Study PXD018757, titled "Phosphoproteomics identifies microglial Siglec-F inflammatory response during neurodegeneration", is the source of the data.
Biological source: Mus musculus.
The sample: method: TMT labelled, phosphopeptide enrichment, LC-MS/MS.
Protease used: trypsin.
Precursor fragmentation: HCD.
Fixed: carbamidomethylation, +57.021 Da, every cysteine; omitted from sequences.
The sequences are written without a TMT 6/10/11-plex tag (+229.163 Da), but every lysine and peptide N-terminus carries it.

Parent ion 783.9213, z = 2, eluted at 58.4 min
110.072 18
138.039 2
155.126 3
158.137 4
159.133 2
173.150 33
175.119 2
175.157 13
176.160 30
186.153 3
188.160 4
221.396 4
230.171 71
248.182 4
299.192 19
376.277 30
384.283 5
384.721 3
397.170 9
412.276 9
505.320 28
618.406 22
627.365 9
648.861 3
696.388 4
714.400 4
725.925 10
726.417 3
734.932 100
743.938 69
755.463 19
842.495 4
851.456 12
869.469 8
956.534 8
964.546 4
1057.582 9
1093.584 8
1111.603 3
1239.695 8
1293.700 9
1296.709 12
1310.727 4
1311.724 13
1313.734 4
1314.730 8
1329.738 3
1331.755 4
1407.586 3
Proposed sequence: S[+79.9663]LTNSHLEK - near certain, 99%
Molecular formula: C59[13C]8H114N15[15N]2O23P | Bonds covered: 8 of 8 | Precursor neutral mass: 1565.828 Da | Stretches of unproven order: none
Peak identities:
110.072 18 Imm-H
138.039 2 ?
155.126 3 ?
158.137 4 ?
159.133 2 ?
173.150 33 ?
175.119 2 ?
175.157 13 ?
176.160 30 ?
186.153 3 ?
188.160 4 ?
221.396 4 ?
230.171 71 cleaved tag
248.182 4 ?
299.192 19 ?
376.277 30 y1
384.283 5 ?
384.721 3 ?
397.170 9 b1
412.276 9 b2-H3PO4
505.320 28 y2
618.406 22 y3
627.365 9 b4-H3PO4
648.861 3 ?
696.388 4 ?
714.400 4 b5-H3PO4
725.925 10 ?
726.417 3 ?
734.932 100 parent-H3PO4²⁺
743.938 69 ?
755.463 19 y4
842.495 4 y5
851.456 12 b6-H3PO4
869.469 8 ?
956.534 8 y6
964.546 4 b7-H3PO4
1057.582 9 y7
1093.584 8 b8-H3PO4
1111.603 3 ?
1239.695 8 ?
1293.700 9 ?
1296.709 12 ?
1310.727 4 ?
1311.724 13 ?
1313.734 4 ?
1314.730 8 ?
1329.738 3 ?
1331.755 4 ?
1407.586 3 ?